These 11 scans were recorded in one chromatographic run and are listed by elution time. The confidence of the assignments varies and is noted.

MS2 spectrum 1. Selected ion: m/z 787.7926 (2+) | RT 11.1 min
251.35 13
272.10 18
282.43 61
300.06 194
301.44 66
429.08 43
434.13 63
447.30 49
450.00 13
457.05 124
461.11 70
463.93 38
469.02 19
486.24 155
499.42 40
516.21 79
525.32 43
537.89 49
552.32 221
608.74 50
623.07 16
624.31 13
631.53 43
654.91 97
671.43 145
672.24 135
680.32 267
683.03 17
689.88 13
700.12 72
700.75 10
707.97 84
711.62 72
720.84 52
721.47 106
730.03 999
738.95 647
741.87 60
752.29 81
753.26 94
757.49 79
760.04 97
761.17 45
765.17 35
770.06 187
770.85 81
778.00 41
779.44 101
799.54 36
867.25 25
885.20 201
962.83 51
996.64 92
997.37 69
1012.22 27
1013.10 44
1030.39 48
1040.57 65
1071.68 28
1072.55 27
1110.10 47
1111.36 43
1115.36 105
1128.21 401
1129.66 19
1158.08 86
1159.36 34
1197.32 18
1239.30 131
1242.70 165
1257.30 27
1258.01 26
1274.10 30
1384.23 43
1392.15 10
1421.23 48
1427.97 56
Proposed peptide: SETEGGESS(+79.97)DSQGPK
Reliability: weak, 60%
Next best: SETEGGES(+79.97)SDSQGPK, very weak, 35%
The fragments leave the site open.
Interpreted peaks, assuming the first: y5 (516.21), y8 (885.20), y11 (1128.21), b4 (447.30), y8-H2O (867.25), y9-NH3 (997.37), y11-H3PO4 (1030.39), y11-NH3 (1111.36), y12-H3PO4 (1159.36), b3-H2O (300.06), b5-H2O (486.24), precursor-H3PO4 2+ (738.95)

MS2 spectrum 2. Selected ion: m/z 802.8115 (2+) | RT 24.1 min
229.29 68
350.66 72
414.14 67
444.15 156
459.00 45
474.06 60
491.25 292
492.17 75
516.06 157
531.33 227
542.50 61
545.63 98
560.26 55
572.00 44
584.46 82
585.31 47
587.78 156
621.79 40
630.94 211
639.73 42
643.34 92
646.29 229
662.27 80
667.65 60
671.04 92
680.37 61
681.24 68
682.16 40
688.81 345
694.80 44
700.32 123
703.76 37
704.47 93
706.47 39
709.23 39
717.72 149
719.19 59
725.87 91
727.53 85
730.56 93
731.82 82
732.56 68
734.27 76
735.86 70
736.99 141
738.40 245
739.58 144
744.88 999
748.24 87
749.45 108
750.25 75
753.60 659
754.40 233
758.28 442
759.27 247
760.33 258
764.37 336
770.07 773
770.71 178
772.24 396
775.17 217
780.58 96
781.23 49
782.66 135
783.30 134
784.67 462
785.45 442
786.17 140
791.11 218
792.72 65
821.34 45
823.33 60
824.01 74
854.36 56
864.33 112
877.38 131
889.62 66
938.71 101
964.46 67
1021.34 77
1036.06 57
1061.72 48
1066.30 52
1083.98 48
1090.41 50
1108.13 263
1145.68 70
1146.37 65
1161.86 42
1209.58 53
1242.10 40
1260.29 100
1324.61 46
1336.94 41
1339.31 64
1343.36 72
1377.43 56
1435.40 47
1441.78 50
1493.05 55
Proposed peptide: VES(+79.97)TSGSEC(+57.02)ENPTK
Reliability: moderate, 75%
Next best: VEST(+79.97)SGSEC(+57.02)ENPTK, very weak, 15%; VESTS(+79.97)GSEC(+57.02)ENPTK, very weak, 5%
The fragments leave the site open.
Interpreted peaks, assuming the first: y6 (748.24), y7 (877.38), y8 (964.46), y9 (1021.34), y11 (1209.58), y12 2+ (688.81), b2 (229.29), b10 (1146.37), b11 (1260.29), y10-H2O (1090.41), y13-H3PO4 2+ (704.47), b12-H2O (1339.31)

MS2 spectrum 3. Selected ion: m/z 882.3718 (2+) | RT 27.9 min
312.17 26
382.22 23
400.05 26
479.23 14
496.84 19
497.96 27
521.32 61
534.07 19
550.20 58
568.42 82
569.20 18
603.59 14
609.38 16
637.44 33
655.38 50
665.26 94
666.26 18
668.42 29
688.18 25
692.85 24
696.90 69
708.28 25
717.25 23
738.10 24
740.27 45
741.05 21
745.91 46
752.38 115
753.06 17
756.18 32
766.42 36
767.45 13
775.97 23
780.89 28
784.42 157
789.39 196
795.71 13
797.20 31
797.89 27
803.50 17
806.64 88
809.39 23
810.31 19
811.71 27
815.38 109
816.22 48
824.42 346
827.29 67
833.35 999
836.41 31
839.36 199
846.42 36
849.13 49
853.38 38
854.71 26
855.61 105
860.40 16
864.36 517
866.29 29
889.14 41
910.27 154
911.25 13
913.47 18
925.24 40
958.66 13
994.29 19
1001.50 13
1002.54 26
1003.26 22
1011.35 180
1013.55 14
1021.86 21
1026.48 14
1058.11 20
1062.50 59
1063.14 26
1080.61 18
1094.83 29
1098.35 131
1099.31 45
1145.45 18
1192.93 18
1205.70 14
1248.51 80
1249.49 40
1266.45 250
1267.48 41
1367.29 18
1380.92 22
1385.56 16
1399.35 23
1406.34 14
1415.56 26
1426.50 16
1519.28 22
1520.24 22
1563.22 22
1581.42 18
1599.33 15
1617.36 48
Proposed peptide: DASGS(+79.97)PASTASSGSSSSLK
Reliability: very strong, 99%
Interpreted peaks: y5 (521.32), y7 (665.26), y8 (752.38), y9 (839.36), y10 (910.27), y11 (1011.35), y12 (1098.35), y14 (1266.45), y15 2+ (717.25), y16 2+ (745.91), y17 2+ (789.39), y18 2+ (824.42), b5 (497.96), b10 (925.24), b18 (1617.36), y14-H2O (1248.51), y15-H2O (1415.56), y16-H3PO4 2+ (696.90), y17-H3PO4 2+ (740.27), b5-H3PO4 (400.05), b8-H3PO4 (655.38), b9-H3PO4 (756.18), b10-H3PO4 (827.29), b14-H3PO4 (1145.45), b16-H2O (1399.35), b17-H3PO4 (1406.34), precursor-H3PO4 2+ (833.35), y7 iso1 (666.26), y10 iso1 (911.25), y14 iso1 (1267.48)

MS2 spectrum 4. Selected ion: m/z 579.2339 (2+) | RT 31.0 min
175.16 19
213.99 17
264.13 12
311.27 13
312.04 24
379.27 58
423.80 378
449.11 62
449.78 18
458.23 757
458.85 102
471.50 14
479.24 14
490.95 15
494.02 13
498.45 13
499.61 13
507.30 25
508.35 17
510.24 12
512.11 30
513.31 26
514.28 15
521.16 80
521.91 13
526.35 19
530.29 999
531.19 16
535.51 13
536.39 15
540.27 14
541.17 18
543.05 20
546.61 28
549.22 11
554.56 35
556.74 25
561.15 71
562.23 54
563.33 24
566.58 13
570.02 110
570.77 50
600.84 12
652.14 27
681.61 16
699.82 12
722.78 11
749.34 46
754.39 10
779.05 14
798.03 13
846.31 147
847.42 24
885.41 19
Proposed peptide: SGS(+79.97)PPASDGFR
Reliability: very strong, 98%
Interpreted peaks: y3 (379.27), y6 (652.14), y7 (749.34), y8 (846.31), y8 2+ (423.80), y9 2+ (507.30), b3 (312.04), y9-H3PO4 2+ (458.23), b3-H3PO4 (213.99), b6-H3PO4 (479.24), b10-H3PO4 (885.41), precursor-H3PO4 2+ (530.29), precursor-H2O 2+ (570.02), y8 iso1 (847.42)

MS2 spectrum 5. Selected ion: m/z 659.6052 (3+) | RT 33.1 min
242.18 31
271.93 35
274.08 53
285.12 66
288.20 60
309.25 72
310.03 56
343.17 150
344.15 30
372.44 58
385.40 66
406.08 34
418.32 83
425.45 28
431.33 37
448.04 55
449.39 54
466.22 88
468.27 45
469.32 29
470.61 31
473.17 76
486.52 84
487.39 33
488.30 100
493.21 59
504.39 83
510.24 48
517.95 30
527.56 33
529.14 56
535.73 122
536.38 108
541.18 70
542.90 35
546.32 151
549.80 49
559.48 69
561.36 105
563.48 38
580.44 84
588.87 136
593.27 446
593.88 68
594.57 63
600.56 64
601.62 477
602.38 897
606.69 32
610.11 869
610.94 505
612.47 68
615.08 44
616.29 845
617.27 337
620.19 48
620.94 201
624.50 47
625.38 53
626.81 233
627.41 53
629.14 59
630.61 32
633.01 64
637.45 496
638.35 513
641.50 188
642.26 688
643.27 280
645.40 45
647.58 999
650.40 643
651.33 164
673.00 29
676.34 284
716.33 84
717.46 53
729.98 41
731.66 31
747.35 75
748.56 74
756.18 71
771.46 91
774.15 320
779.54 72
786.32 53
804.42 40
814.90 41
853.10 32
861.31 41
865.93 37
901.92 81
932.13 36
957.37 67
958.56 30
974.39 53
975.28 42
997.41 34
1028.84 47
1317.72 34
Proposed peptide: AYSGSDLPS(+79.97)GTGSGGGGADGAR
Reliability: weak, 40%
Next best: AYS(+79.97)GSDLPSGTGSGGGGADGAR, very weak, 35%; AYSGS(+79.97)DLPSGTGSGGGGADGAR, very weak, 20%; AYSGSDLPSGT(+79.97)GSGGGGADGAR, very weak, 5%
The fragments leave the site open.
Interpreted peaks, assuming the first: y4 (418.32), y6 (546.32), y10 (804.42), y11 (861.31), y15 2+ (642.26), b5 (466.22), b16 2+ (716.33), b21 2+ (901.92), y10-H2O (786.32), y19-H3PO4 2+ (779.54), b7-H2O (676.34), b10-H2O (997.41), b14-H3PO4 2+ (610.11), b14-H2O 2+ (650.40), b18-H2O 2+ (771.46), y15-H3PO4 2+ or y14 2+ (593.27)

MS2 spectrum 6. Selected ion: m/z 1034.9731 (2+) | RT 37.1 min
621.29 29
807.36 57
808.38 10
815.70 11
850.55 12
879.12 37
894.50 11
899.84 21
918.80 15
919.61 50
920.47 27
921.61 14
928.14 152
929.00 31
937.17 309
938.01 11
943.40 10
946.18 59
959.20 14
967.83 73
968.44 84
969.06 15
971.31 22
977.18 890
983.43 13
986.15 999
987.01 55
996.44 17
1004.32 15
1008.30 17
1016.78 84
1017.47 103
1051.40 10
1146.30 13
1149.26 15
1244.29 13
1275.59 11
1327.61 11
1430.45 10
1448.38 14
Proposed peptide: LTGS(+79.97)TSS(+79.97)LNKLSVQSSGSR
Reliability: very weak, 30%
Next best: LTGS(+79.97)TS(+79.97)SLNKLSVQSSGSR, very weak, 20%; LTGS(+79.97)T(+79.97)SSLNKLSVQSSGSR, very weak, 15%; LTGSTS(+79.97)S(+79.97)LNKLSVQSSGSR, very weak, 10%
The fragments leave the site open.
Interpreted peaks, assuming the first: y6 (621.29), y8 (807.36), y16 2+ (899.84), y17 2+ (928.14), b10-H3PO4 (1051.40), precursor-H3PO4 2+ (986.15), y8 iso1 (808.38)

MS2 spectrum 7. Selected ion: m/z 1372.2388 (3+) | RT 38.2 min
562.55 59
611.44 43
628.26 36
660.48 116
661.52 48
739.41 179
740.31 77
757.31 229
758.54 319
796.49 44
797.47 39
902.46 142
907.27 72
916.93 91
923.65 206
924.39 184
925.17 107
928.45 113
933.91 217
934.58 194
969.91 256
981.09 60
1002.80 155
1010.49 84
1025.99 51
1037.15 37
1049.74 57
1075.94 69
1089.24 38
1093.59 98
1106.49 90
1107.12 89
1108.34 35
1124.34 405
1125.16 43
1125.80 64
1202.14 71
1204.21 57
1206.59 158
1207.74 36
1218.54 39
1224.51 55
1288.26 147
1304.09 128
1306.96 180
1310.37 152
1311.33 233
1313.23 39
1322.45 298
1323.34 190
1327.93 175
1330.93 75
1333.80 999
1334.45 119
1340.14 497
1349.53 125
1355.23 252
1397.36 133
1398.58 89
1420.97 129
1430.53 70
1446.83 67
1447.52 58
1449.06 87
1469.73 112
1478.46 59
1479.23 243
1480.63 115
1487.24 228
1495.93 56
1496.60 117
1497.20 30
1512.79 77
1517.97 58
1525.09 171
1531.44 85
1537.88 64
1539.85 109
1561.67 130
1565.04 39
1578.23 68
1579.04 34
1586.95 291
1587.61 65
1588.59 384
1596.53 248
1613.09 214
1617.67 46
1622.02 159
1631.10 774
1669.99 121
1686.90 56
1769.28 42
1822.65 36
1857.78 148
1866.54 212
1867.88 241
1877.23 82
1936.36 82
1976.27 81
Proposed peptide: AETVS(+79.97)QSQKSPVSNYSEC(+57.02)DAPGNSNSSVSIS(+79.97)PPAESEK
Reliability: weak, 40%
Next best: AETVSQSQKS(+79.97)PVSNYSEC(+57.02)DAPGNSNSSVSIS(+79.97)PPAESEK, very weak, 30%; AETVSQS(+79.97)QKSPVSNYSEC(+57.02)DAPGNSNSSVSIS(+79.97)PPAESEK, very weak, 20%
The fragments leave the site open.
Interpreted peaks, assuming the first: y7 (757.31), y8 (924.39), y9 (1037.15), y10 (1124.34), y12 (1310.37), y18 (1866.54), y18 2+ (933.91), y19 2+ (969.91), y21 2+ (1107.12), y34 2+ (1857.78), b12 (1322.45), b19 2+ (1089.24), b22 2+ (1202.14), b28 2+ (1496.60), b29 2+ (1539.85), b30 2+ (1596.53), b35 2+ (1877.23), y8-NH3 (907.27), y31-H3PO4 2+ (1617.67), b12-H3PO4 (1224.51), b15-H3PO4 (1588.59), b20-H3PO4 2+ (1075.94), b28-H3PO4 2+ (1447.52), b31-H3PO4 2+ (1631.10), b35-H2O 2+ (1867.88), y10 iso1 (1125.16), b12 iso1 (1323.34)

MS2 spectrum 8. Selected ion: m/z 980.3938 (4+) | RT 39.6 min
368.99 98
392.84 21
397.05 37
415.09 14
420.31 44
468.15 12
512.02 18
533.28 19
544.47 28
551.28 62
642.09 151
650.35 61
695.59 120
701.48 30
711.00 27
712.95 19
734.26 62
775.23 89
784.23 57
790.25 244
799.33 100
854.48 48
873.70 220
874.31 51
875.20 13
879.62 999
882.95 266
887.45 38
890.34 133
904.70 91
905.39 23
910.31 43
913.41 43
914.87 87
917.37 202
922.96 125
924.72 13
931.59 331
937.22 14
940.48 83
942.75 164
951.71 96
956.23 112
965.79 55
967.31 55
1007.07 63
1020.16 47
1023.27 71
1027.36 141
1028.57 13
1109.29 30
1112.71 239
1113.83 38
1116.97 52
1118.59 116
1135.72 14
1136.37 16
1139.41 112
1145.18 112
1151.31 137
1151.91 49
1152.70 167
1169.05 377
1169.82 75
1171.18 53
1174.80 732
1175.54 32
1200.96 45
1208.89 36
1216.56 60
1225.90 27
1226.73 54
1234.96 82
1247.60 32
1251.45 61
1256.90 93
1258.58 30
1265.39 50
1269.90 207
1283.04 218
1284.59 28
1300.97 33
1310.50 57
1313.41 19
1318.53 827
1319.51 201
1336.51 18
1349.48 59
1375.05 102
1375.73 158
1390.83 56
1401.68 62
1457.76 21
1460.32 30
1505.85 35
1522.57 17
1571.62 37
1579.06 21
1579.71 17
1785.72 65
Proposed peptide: (-17.03)-QADVADQQTTELPAENGETENQS(+79.97)PAS(+79.97)EEEKEAKSD
Reliability: very weak, 35%
Next best: (-17.03)-QADVADQQTTELPAENGET(+79.97)ENQS(+79.97)PASEEEKEAKSD, very weak, 30%; (-17.03)-QADVADQQTTELPAENGETENQS(+79.97)PASEEEKEAKS(+79.97)D, very weak, 20%
The fragments leave the site open.
Interpreted peaks, assuming the first: y4 (420.31), y15 2+ (904.70), y17 2+ (1020.16), y23 2+ (1318.53), y23 3+ (879.62), y24 2+ (1375.05), y27 3+ (1027.36), y30 3+ (1151.31), y31 3+ (1174.80), b4 (397.05), b9 (940.48), b32 2+ (1785.72), y11-H2O (1284.59), y25-H3PO4 2+ (1390.83), y31-H2O 3+ (1169.05), b23-H2O 2+ (1251.45), y8-H2O or y24 3+ (917.37), precursor-H3PO4 4+ (956.23)

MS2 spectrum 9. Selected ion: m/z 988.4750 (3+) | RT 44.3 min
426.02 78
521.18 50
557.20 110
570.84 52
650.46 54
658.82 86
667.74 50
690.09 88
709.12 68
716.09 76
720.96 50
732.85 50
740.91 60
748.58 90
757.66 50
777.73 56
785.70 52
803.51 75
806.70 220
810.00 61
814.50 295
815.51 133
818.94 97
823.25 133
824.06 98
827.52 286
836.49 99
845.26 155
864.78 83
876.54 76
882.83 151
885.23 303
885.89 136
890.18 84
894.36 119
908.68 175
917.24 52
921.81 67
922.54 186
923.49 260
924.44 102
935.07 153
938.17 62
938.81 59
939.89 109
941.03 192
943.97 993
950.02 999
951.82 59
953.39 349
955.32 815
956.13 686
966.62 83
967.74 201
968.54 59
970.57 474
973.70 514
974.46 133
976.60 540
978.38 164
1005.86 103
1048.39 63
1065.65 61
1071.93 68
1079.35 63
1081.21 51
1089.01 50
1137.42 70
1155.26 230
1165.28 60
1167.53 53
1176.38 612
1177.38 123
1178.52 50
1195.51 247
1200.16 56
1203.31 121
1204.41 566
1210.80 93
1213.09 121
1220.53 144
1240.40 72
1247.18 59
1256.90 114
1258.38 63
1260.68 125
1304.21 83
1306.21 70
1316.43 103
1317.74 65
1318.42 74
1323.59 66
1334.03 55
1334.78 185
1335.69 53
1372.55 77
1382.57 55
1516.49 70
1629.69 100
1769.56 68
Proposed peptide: LSVGSVSS(+79.97)RPST(+79.97)PTLGTPTPQTMSVSTK
Reliability: very weak, 35%
Next best: LSVGSVS(+79.97)SRPST(+79.97)PTLGTPTPQTMSVSTK, very weak, 20%; LSVGS(+79.97)VSSRPST(+79.97)PTLGTPTPQTMSVSTK, very weak, 10%; LSVGSVSS(+79.97)RPS(+79.97)TPTLGTPTPQTMSVSTK, very weak, 5%
The fragments leave the site open.
Interpreted peaks, assuming the first: y5 (521.18), y9 (978.38), y10 (1079.35), y11 (1176.38), y13 (1334.78), y13 2+ (667.74), y16 2+ (823.25), y19 2+ (1005.86), y21 2+ (1167.53), y22 2+ (1210.80), y23 2+ (1260.68), y24 2+ (1304.21), b9 (953.39), b11 (1137.42), b12 (1318.42), b14 (1516.49), b15 (1629.69), y16-H2O 2+ (814.50), y17-H3PO4 2+ (864.78), y18-H3PO4 2+ (908.68), b12-H3PO4 (1220.53), b17-H3PO4 2+ (845.26), b17-H2O 2+ (885.23), b23-H2O 2+ (1213.09), b17 2+ or b18-H3PO4 2+ (894.36), precursor-H3PO4 3+ (955.32), y11 iso1 (1177.38), y13 iso1 (1335.69)

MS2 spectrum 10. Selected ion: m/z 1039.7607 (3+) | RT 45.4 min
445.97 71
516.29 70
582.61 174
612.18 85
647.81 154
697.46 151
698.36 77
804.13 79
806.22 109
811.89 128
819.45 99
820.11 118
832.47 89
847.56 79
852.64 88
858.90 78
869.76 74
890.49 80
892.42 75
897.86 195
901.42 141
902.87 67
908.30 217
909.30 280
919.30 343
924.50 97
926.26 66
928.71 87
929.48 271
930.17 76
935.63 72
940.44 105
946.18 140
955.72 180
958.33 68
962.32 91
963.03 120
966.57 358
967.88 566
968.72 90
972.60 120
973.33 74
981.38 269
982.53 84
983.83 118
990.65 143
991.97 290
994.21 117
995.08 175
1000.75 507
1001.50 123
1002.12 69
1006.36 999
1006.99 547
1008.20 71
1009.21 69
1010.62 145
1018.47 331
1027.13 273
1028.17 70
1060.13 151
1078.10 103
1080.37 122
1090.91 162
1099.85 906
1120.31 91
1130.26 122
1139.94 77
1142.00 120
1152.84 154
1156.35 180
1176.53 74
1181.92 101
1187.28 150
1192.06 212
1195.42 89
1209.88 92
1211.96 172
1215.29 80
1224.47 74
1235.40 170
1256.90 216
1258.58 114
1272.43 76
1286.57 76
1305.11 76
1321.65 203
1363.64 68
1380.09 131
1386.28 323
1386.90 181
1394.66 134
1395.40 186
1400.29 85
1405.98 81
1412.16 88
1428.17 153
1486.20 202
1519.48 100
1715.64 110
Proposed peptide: DSASDTASAIVPS(+79.97)VT(+79.97)PSVDSDDESFSKDK
Reliability: very weak, 25%
Next best: DSASDTASAIVPSVT(+79.97)PS(+79.97)VDSDDESFSKDK, very weak, 20%; DSASDTASAIVPSVT(+79.97)PSVDS(+79.97)DDESFSKDK, very weak, 10%; DSASDTASAIVPSVT(+79.97)PSVDSDDES(+79.97)FSKDK, very weak, 5%
The fragments leave the site open.
Interpreted peaks, assuming the first: y19 2+ (1099.85), y20 2+ (1156.35), y21 2+ (1192.06), y22 2+ (1235.40), b9 (806.22), b10 (919.30), b11 (1018.47), b19 2+ (981.38), b28 2+ (1486.20), y15-H3PO4 2+ (820.11), y16-H3PO4 2+ (869.76), y27-H2O 3+ (966.57), b10-H2O (901.42), b14-H2O (1363.64), b22-H3PO4 2+ or y19-H2O 2+ (1090.91), precursor-H3PO4 3+ (1006.99)

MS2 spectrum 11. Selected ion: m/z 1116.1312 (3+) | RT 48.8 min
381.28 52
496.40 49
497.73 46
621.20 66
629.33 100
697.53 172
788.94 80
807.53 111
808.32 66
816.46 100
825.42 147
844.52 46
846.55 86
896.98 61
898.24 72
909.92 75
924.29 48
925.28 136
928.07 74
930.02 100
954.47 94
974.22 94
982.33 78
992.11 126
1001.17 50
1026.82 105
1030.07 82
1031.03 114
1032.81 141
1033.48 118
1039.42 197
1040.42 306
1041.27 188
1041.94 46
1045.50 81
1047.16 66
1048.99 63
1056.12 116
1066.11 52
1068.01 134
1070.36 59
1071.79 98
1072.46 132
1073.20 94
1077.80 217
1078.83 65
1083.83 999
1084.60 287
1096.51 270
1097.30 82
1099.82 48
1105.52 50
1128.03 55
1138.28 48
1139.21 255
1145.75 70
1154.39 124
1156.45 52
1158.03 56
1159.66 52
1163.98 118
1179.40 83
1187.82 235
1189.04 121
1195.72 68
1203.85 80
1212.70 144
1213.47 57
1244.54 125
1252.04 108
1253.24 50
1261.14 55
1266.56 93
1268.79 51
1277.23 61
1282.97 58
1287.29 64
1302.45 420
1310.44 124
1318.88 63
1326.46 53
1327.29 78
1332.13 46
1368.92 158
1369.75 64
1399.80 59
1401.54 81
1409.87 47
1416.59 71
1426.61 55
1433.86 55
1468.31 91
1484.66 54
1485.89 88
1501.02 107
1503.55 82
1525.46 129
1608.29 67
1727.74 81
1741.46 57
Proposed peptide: ADLDTLDTKGQES(+79.97)S(+79.97)SDQEQVDVESIDFSK
Reliability: very weak, 20%
Next best: ADLDTLDTKGQES(+79.97)SS(+79.97)DQEQVDVESIDFSK, very weak, 20%; ADLDTLDTKGQESS(+79.97)S(+79.97)DQEQVDVESIDFSK, very weak, 15%; ADLDTLDT(+79.97)KGQESS(+79.97)SDQEQVDVESIDFSK, very weak, 10%
The fragments leave the site open.
Interpreted peaks, assuming the first: y3 (381.28), y4 (496.40), y7 (825.42), y9 (1039.42), y11 (1266.56), y20 2+ (1187.82), y22 2+ (1302.45), b6 (629.33), b18 2+ (1040.42), b20 2+ (1154.39), b18-H3PO4 2+ (992.11), b19-H3PO4 2+ (1056.12), b20-H3PO4 2+ (1105.52), b23-H3PO4 2+ (1277.23), precursor-H3PO4 3+ (1083.83)

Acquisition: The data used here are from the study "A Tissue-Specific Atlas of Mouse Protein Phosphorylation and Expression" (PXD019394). Organism: Mus musculus. The sample: run type: fraction series; material: testis; extract: phosphopeptides, SCX-IMAC enrichment; fraction: 4. The peptides come from proteins digested with trypsin. Acquisition details: instrument LTQ Orbitrap, fragmentation CID. The fragment scans are low resolution (about ±0.5 m/z).